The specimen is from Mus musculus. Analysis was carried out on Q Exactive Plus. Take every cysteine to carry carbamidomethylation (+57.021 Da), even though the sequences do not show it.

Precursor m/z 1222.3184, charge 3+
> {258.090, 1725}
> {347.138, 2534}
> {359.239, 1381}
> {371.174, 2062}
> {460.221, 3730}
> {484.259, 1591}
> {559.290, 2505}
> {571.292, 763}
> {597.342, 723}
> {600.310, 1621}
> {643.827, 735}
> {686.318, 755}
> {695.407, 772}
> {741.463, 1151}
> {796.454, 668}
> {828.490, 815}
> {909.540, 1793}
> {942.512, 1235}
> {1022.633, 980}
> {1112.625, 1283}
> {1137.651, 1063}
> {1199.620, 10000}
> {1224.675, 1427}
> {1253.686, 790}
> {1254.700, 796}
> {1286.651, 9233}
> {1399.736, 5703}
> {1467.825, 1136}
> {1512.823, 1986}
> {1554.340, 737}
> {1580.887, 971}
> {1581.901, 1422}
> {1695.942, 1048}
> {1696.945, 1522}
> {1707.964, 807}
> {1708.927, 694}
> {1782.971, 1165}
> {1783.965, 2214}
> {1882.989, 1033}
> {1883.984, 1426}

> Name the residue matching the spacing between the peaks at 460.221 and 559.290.
Here the gap is 99.069, a match for valine (V) with its residue mass of 99.068.

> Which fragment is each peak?
359.239 y3; 741.463 y7; 828.490 y8; 1199.620 y11; 600.310 y11^2+; 1286.651 y12; 643.827 y12^2+; 1399.736 y13; 1512.823 y14; 1882.989 y17; 347.138 b3; 460.221 b4; 559.290 b5; 1253.686 b11; 1467.825 b13; 1580.887 b14; 1695.942 b15; 1782.971 b16; 1224.675 b22-H2O^2+; 258.090 int PC; 371.174 int PCL; 484.259 int PCLI; 597.342 int PCLII; 695.407 int PLDKQI; 1254.700 b11 M+1; 1581.901 b14 M+1; 1696.945 b15 M+1; 1783.965 b16 M+1; 1883.984 y17 M+1

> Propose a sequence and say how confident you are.
SMQIVPLDKQITIIDSPCLIISPCNSPTALALR (confidence 0.99)

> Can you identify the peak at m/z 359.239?
You are looking at y3 at m/z 359.239, which corresponds to the last 3 residues (ALR), charge 1+.

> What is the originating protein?
Guanine nucleotide-binding protein-like 3 (Gnl3, Q8CI11), residues 286 to 318.

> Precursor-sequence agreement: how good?
By calculation the m/z is 1222.3207, which means an error of -1.9 ppm.

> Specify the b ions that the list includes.
b3, b4, b5, b11, b13, b14, b15 and b16.